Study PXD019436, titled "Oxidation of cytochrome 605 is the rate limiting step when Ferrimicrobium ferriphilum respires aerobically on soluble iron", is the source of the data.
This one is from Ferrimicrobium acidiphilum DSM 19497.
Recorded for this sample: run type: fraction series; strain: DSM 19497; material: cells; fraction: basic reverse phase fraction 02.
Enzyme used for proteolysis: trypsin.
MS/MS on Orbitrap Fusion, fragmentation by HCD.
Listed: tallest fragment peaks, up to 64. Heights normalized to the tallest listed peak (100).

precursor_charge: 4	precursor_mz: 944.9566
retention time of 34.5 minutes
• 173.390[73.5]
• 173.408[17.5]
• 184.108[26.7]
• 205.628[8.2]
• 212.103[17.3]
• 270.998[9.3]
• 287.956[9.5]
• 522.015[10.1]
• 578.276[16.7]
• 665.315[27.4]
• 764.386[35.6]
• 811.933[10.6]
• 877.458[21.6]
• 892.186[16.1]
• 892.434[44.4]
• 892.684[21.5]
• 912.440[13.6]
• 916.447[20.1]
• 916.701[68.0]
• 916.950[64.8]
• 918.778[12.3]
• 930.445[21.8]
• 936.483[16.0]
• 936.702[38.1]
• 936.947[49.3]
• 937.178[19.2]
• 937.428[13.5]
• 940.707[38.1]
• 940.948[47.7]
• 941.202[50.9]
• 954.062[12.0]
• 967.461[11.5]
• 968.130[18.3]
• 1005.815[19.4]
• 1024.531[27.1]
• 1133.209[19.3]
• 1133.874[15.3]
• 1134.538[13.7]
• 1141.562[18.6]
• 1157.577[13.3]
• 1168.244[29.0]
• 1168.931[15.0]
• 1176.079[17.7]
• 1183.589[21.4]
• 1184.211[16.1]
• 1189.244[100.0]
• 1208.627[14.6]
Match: NPPAGSYHLGTIAM(+15.99)ANTGKPHSN(+0.98)GSQFFIVSGTSGEK, about even, 60%; else NPPAGSYHLGTIAM(+15.99)AN(+0.98)TGKPHSNGSQFFIVSGTSGEK, less likely, 10%; else NPPAGSYHLGTIAM(+15.99)ANTGKPHSNGSQ(+0.98)FFIVSGTSGEK, less likely, 10%
Positional isomers that this scan does not fully resolve.
From protein: Peptidyl-prolyl cis-trans isomerase (cypB, A0A0D8FTG1) | Residues: 178-214 | Organism: Ferrimicrobium acidiphilum | Observed mass: 3775.797 Da
Explained peaks for the leading candidate: 184.108 = a2 | 212.103 = b2 | 578.276 = y6 | 665.315 = y7 | 764.386 = y8 | 877.458 = y9 | 892.186 = y35++++ | 892.434 = y35++++ isotope | 892.684 = y35++++ 2nd isotope | 916.447 = y36++++ | 916.701 = y36++++ isotope | 916.950 = y36++++ 2nd isotope | 940.707 = precursor-NH3++++ | 940.948 = b19-NH3++ | 967.461 = b28+++ | 1024.531 = y10 | 1133.209 = y33+++ | 1176.079 = y23++ | 1189.244 = y35+++ | 1208.627 = b12